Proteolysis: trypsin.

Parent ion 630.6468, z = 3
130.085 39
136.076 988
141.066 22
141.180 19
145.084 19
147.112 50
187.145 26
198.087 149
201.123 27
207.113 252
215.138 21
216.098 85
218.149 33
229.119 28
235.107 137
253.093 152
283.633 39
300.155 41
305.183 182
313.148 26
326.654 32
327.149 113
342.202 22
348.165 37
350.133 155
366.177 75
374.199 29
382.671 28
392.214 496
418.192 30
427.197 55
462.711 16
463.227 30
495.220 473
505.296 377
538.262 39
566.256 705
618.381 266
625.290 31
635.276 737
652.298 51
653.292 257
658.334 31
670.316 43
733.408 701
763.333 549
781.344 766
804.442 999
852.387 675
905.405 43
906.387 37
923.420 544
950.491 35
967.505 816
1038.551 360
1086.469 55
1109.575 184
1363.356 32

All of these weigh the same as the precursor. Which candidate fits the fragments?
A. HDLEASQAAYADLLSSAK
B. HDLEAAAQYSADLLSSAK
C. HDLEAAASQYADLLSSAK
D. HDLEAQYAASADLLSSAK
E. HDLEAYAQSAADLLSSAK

A
Count of matched b and y ions: 22 for A, 14 for B, 16 for C, 14 for D and 14 for E.

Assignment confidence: secure
Ions assigned:
y1-17 130.085
imm. Y 136.076
y1 147.112
int(SQ-18) 198.087
y2-17 201.123
int(AY-28) 207.113
int(SQ) 216.098
y2 218.149
int(DL) 229.119
int(AY) 235.107
b2 253.093
b5^2 283.633
int(ADL) 300.155
y3 305.183
b6^2 327.149
int(DLL) 342.202
b3-18 348.165
int(YAD) 350.133
b3 366.177
y4-18 374.199
y4 392.214
b4 495.220
y5 505.296
a5 538.262
b5 566.256
y6 618.381
a6 625.290
b6-18 635.276
b6 653.292
y7 733.408
b7-18 763.333
b7 781.344
y8 804.442
b8 852.387
b9-18 905.405
b9-17 906.387
b9 923.420
y9-17 950.491
y9 967.505
y10 1038.551
b10 1086.469
y11 1109.575